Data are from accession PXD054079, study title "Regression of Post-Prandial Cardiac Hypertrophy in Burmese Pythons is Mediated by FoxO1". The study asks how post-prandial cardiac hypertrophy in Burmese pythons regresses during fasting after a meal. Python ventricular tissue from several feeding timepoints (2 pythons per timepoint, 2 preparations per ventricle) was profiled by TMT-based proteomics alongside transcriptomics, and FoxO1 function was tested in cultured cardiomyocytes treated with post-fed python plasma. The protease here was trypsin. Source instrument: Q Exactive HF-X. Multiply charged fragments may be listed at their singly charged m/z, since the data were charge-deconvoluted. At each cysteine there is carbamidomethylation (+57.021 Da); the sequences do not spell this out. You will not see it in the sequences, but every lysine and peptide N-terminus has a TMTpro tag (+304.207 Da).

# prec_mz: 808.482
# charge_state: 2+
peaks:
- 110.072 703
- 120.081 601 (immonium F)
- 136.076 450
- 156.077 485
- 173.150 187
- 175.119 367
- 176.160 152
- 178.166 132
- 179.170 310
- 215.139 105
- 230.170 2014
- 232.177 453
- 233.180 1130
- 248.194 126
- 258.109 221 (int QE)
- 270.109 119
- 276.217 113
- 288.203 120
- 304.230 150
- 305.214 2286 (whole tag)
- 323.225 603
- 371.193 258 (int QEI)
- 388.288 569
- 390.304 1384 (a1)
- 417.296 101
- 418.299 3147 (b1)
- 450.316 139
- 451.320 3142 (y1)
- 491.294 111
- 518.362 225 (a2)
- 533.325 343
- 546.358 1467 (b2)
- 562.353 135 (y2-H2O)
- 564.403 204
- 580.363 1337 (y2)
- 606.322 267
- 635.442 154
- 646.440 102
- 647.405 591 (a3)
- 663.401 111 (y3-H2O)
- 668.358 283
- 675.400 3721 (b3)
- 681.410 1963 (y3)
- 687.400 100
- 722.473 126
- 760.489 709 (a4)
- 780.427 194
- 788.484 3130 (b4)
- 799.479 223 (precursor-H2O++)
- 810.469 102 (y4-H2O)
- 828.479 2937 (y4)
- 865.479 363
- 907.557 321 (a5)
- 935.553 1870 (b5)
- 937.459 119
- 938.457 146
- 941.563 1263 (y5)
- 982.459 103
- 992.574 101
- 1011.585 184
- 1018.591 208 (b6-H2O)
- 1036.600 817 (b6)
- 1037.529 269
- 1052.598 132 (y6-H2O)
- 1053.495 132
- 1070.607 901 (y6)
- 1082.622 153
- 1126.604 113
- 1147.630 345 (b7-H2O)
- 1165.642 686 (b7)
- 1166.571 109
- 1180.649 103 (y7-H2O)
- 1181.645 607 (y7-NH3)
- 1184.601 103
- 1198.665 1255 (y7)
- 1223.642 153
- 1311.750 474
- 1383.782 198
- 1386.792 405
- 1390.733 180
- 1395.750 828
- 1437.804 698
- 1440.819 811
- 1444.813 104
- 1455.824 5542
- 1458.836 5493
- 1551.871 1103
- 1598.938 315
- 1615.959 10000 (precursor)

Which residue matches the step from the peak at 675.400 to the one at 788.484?
The observed gap, 113.084, agrees with the residue mass of leucine or isoleucine (L/I), 113.084.

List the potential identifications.
LQEIFTEK
Conf.: high, 99%

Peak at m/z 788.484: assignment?
m/z 788.484 represents b4, namely the first 4 residues (LQEI), charge 1+.